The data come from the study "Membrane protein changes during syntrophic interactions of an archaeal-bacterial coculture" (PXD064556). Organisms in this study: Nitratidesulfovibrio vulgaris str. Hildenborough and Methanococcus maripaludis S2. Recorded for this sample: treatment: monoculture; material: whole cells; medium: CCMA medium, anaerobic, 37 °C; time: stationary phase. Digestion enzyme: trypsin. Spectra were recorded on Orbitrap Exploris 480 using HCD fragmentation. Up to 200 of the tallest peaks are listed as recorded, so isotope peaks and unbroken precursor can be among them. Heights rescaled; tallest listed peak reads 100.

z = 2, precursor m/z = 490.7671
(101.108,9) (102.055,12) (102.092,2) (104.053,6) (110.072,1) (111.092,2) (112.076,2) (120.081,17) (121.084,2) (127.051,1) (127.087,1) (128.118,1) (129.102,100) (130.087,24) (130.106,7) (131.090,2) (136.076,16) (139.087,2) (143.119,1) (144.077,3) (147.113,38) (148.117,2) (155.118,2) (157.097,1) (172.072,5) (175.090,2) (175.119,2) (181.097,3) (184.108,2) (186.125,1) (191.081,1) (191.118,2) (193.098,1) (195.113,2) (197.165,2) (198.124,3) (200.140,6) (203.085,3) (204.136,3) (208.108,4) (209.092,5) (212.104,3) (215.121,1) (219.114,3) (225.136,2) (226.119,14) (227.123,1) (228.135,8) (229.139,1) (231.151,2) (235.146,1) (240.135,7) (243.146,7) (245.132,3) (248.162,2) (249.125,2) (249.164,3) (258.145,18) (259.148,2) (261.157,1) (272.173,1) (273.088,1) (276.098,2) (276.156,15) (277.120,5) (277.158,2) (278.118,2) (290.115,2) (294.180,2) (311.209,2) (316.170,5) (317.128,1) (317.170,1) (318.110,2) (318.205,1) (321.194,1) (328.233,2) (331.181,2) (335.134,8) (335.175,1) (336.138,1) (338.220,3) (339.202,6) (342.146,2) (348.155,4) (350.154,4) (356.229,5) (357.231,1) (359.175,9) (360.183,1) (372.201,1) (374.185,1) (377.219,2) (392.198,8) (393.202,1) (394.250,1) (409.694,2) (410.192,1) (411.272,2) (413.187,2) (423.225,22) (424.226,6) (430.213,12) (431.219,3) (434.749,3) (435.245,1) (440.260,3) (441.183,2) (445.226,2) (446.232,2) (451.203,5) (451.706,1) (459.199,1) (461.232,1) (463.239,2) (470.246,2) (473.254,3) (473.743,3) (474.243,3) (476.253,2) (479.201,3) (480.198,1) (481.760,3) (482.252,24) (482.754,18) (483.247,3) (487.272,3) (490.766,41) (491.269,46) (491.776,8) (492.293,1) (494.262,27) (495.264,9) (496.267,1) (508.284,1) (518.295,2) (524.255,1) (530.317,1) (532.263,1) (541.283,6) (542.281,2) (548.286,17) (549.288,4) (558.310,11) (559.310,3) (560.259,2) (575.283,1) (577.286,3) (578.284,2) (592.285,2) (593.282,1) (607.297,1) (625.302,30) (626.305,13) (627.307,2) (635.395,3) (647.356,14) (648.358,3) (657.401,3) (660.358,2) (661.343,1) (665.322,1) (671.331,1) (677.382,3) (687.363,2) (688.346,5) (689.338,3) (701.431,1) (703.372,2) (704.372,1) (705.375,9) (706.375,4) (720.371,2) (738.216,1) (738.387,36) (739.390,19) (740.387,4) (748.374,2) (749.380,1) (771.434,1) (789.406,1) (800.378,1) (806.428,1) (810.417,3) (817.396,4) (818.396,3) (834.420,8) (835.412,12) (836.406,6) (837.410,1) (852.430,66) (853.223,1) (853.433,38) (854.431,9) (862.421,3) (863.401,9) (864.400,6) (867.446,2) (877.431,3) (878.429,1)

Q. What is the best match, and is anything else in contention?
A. KNLMAFEK
Confidence: confident

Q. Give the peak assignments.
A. {"101.108": "a1", "102.055": "immonium E", "104.053": "immonium M", "120.081": "immonium F", "121.084": "immonium F+i", "129.102": "y1-H2O", "130.087": "y1-NH3", "130.106": "y1-H2O+i", "131.090": "y1-NH3+i", "147.113": "y1", "148.117": "y1+i", "175.090": "int. MA-CO", "191.118": "int. AF-CO", "200.140": "int. NL-CO", "203.085": "int. MA", "219.114": "int. AF", "225.136": "b2-H2O", "226.119": "b2-NH3", "227.123": "b2-NH3+i", "228.135": "int. NL", "229.139": "int. NL+i", "243.146": "b2", "245.132": "int. LM", "249.125": "int. FE-CO", "258.145": "y2-H2O", "259.148": "y2-H2O+i", "276.156": "y2", "277.120": "int. FE", "277.158": "y2+i", "316.170": "int. LMA", "317.170": "int. LMA+i", "328.233": "a3", "338.220": "b3-H2O", "339.202": "b3-NH3", "348.155": "int. AFE", "350.154": "int. MAF", "356.229": "b3", "357.231": "b3+i", "359.175": "int. NLM", "423.225": "y3", "424.226": "y3+i", "430.213": "int. NLMA", "431.219": "int. NLMA+i", "463.239": "int. LMAF", "470.246": "b4-NH3", "476.253": "y4-H2O", "479.201": "int. MAFE", "481.760": "parent-H2O^2", "482.252": "parent-NH3^2", "482.754": "parent-NH3^2+i", "487.272": "b4", "490.766": "parent^2", "494.262": "y4", "495.264": "y4+i", "496.267": "y4+2i", "530.317": "a5", "541.283": "b5-NH3", "558.310": "b5", "559.310": "b5+i", "607.297": "y5-H2O", "625.302": "y5", "626.305": "y5+i", "627.307": "y5+2i", "677.382": "a6", "687.363": "b6-H2O", "688.346": "b6-NH3", "705.375": "b6", "706.375": "b6+i", "720.371": "y6-H2O", "738.387": "y6", "739.390": "y6+i", "740.387": "y6+2i", "806.428": "a7", "817.396": "b7-NH3", "818.396": "b7-NH3+i", "834.420": "b7", "852.430": "y7", "853.433": "y7+i", "854.431": "y7+2i"}
Likely co-fragmented peptide: NGYVGVGMGK, 2+, precursor 491.25. Ions: b2 172.072, y2 204.136, b3 335.134, y3 335.175, y4 392.198, y5 491.269, y6 548.286, y7 647.356, y8 810.417, y9 867.446